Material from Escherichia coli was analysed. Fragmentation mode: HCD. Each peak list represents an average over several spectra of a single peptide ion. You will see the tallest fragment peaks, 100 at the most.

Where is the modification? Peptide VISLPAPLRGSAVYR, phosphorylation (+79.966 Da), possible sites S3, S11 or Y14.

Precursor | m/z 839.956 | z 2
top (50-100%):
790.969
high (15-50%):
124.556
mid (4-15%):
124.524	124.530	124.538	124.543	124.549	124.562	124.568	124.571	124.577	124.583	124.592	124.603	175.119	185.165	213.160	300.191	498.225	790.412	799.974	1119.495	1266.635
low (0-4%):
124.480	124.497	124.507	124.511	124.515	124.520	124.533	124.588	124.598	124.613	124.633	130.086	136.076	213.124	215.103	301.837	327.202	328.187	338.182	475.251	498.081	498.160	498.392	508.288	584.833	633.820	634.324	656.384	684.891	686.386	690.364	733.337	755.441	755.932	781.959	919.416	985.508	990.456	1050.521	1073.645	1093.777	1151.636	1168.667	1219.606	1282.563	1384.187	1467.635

Supporting ion data: y2 at 338.182 and y4 at 508.288. Fit: S11, not Y14. On the basis of b3 at 300.191, y11(2+) at 633.820 and y11 at 1266.635, the site that fits is S11, not S3. It is on S11, making the peptide VISLPAPLRGS[Phospho]AVYR.

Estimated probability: 0.99
Peaks accounted for: 175.119 y1 +R, 338.182 y2 +Y, 508.288 y4 +AV, 1266.635 y11, 633.820 y11(2+), 690.364 y12(2+) +L, 213.160 b2 +VI, 300.191 b3 +S, 1168.667 y11-98, 584.833 y11-98(2+), 684.891 y13-98(2+), 1073.645 b11-98, 185.165 a2, 790.969 prec-98(2+), 136.076 imm Y, 634.324 y11(2+)+i